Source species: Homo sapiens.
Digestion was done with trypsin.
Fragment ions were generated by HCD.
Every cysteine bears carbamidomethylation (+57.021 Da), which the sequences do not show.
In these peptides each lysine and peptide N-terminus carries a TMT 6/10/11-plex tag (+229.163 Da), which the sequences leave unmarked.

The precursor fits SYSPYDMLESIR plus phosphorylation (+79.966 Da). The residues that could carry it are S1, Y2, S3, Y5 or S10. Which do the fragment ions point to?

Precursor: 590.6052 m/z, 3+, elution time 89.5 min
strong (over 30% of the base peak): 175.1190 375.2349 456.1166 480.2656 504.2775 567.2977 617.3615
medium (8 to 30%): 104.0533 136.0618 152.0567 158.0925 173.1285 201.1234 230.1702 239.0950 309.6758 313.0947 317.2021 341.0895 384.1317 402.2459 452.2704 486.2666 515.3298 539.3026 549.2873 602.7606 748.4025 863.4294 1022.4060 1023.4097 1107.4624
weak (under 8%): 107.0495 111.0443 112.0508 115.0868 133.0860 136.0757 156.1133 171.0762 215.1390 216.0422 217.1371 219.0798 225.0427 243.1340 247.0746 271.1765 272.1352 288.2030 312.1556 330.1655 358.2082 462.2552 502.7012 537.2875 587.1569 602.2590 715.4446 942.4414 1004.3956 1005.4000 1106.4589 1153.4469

The signal assigned to b3 at 567.2977, y9^2 at 602.2590 and y8 at 1106.4589 is compatible with Y5 and not with S3. Ion(s) b2 at 480.2656, b3 at 567.2977 and y9^2 at 602.2590: match for Y5, no match for Y2. Judged by b1 at 317.2021, b2 at 480.2656 and b3 at 567.2977, the fit is to Y5 and not to S1. The answer is Y5, corresponding to SYSPY(+79.97)DMLESIR.

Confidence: 99%
Annotation: 175.1190 = y1 | 288.2030 = y2 | 375.2349 = y3 | 504.2775 = y4 | 617.3615 = y5 | 748.4025 = y6 | 863.4294 = y7 | 1106.4589 = y8 | 602.2590 = y9^2 | 317.2021 = b1 | 480.2656 = b2 | 567.2977 = b3 | 1022.4060 = b6 | 1153.4469 = b7 | 158.0925 = y1-NH3 | 271.1765 = y2-NH3 | 358.2082 = y3-NH3 | 486.2666 = y4-H2O | 462.2552 = b2-H2O | 549.2873 = b3-H2O | 1004.3956 = b6-H2O | 452.2704 = a2 | 539.3026 = a3 | 173.1285 = internal-SI-CO | 201.1234 = internal-SI | 215.1390 = internal-LE-CO | 219.0798 = internal-DM-CO | 243.1340 = internal-LE | 247.0746 = internal-DM | 312.1556 = internal-LES-H2O | 313.0947 = internal-PY(+79.97)-CO | 330.1655 = internal-LES | 341.0895 = internal-PY(+79.97) | 456.1166 = internal-PY(+79.97)D | 587.1569 = internal-PY(+79.97)DM | 104.0533 = imm. M | 136.0757 = imm. Y | 216.0422 = imm. Y(ph) | 230.1702 = whole tag | 1005.4000 = b6-H2O 13C | 1023.4097 = b6 13C